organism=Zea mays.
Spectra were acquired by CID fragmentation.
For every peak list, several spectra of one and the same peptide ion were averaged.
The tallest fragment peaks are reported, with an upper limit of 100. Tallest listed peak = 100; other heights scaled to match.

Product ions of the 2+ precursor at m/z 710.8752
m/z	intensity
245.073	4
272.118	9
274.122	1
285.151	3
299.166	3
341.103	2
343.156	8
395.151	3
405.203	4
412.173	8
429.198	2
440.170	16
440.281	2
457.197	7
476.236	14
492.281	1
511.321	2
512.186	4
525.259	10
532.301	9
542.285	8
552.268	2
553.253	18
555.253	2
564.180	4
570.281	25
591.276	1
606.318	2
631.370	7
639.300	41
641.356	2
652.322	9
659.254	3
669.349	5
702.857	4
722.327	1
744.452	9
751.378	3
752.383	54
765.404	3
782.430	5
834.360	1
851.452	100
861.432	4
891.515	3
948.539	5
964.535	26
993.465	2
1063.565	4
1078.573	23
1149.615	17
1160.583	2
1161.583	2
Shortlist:
- DGVANIVLYAETR: confident, 99%
Modifications: none | Formula: C62H101N17O21 | Calculated mass: 1419.7358 Da | Matched intensity: 80% | Backbone bonds with an ion: 8 of 12 | Order taken from the database: D1-V3, E11-R13
Fragment annotation:
272.118: b3+
285.151: int(VAN)
299.166: int(ANI)
343.156: b4+
405.203: y3+
429.198: a5+
440.170: b5-NH3+
440.281: int(NIVL)
457.197: b5+
476.236: y4+
542.285: a6+
552.268: b6-H2O+
553.253: b6-NH3+
570.281: b6+
639.300: y5+
641.356: a7+
652.322: b7-NH3+
669.349: b7+
752.383: y6+
765.404: b8-NH3+
782.430: b8+
851.452: y7+
964.535: y8+
1078.573: y9+
1149.615: y10+